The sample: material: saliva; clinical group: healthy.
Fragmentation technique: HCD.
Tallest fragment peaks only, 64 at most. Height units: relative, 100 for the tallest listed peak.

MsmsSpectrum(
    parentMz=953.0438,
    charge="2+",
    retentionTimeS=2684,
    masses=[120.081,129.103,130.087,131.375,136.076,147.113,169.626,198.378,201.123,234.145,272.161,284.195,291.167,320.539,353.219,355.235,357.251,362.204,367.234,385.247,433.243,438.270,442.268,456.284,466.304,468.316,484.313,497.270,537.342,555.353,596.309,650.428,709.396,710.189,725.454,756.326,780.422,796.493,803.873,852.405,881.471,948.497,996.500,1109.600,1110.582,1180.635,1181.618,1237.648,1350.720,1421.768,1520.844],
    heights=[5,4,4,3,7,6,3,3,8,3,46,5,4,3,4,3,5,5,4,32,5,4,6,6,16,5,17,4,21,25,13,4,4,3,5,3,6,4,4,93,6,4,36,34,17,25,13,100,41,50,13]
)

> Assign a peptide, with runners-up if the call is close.
1. SLALVALGALDTALYAAGSK (prob. 0.90)

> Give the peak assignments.
y1-H2O+ (129.10), y1-NH3+ (130.09), imm(Y) (136.08), y1+ (147.11), b2+ (201.12), y2+ (234.15), b3+ (272.16), y3+ (291.17), int. ALVA (355.24), a4+ (357.25), y4+ (362.20), b4-H2O+ (367.23), b4+ (385.25), y5+ (433.24), b5-H2O+ (466.30), b5+ (484.31), b6-H2O+ (537.34), b6+ (555.35), y6+ (596.31), b7-H2O+ (650.43), y7+ (709.40), b8+ (725.45), y8+ (780.42), b9+ (796.49), y9+ (881.47), y10+ (996.50), y11+ (1109.60), y12+ (1180.64), y13+ (1237.65), y14+ (1350.72), y15+ (1421.77), y16+ (1520.84)

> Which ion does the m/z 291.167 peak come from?
You are looking at y3+ at m/z 291.167, which corresponds to the last 3 residues (GSK), charge 1+.